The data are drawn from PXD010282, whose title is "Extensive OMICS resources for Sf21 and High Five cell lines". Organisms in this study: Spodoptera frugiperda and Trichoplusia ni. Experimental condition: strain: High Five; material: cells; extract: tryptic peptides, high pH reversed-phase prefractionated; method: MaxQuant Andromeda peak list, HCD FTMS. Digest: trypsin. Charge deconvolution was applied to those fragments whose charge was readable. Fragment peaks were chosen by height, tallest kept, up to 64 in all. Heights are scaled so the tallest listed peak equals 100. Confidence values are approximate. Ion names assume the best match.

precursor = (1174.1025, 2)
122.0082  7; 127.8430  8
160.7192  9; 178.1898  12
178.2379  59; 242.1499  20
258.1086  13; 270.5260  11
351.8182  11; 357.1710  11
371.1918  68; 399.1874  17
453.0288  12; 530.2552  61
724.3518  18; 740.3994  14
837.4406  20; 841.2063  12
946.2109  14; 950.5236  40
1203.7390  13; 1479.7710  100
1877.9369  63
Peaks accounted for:
  530.2552 y5
  1479.7710 y14
  1877.9369 y18
  242.1499 b2
  371.1918 b3
  258.1086 int QE
  399.1874 int PTEA
Putative peptide: IQEVPTEAPPTDEIAIIPNGDK
Estimated confidence: toss-up